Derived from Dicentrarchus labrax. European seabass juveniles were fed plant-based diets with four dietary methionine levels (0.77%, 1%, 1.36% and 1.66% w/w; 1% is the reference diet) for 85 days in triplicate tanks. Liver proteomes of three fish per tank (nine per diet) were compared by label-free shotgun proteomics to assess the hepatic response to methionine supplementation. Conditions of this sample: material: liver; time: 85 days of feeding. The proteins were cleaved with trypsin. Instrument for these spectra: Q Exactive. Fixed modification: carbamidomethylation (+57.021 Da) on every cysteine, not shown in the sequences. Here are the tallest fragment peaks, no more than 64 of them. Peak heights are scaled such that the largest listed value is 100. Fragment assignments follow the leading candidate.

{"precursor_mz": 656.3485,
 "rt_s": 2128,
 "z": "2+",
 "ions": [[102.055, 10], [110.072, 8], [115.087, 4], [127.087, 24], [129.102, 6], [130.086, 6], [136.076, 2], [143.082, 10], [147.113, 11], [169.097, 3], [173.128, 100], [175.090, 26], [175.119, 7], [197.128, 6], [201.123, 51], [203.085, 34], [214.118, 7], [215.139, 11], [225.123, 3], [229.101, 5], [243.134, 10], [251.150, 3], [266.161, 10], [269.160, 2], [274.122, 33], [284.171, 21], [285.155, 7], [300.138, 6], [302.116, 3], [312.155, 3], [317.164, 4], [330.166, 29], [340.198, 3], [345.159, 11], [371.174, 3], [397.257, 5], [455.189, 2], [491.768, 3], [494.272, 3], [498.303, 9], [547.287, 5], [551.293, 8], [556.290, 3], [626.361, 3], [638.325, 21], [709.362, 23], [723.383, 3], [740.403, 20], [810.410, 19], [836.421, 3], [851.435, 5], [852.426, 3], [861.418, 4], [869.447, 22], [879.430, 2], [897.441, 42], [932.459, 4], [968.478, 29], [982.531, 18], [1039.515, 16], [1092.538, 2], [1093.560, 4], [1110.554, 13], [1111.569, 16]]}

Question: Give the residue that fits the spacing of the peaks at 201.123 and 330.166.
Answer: gap=129.043; residue=glutamate (E); residue mass=129.043

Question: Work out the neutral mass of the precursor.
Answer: 1310.682 Da, the result of (m/z minus 1.00728) times 2.

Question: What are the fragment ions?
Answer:
* 102.055 = immonium E
* 110.072 = immonium H
* 129.102 = y1-H2O
* 130.086 = y1-NH3
* 147.113 = y1
* 173.128 = a2
* 197.128 = int TL-H2O
* 201.123 = b2
* 215.139 = int TL
* 225.123 = int LE-H2O
* 243.134 = int LE
* 251.150 = int LH
* 266.161 = y2-H2O
* 284.171 = y2
* 312.155 = b3-H2O
* 330.166 = b3
* 397.257 = y3
* 491.768 = y8 2+
* 498.303 = y4
* 547.287 = y9-H2O 2+
* 556.290 = y9 2+
* 626.361 = y5
* 723.383 = y6-NH3
* 740.403 = y6
* 851.435 = y7-H2O
* 852.426 = y7-NH3
* 869.447 = y7
* 982.531 = y8
* 1093.560 = y9-H2O
* 1111.569 = y9

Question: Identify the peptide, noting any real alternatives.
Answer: SLELENQTLHK, 99%

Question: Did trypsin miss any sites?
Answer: No site was missed.

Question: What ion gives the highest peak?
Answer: The annotation at m/z 173.128 is a2, which stands for the first 2 residues (SL), charge 1+, minus CO.

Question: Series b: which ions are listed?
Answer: b2 and b3.

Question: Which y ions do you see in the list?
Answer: y1, y2, y3, y4, y5, y6, y7, y8 and y9.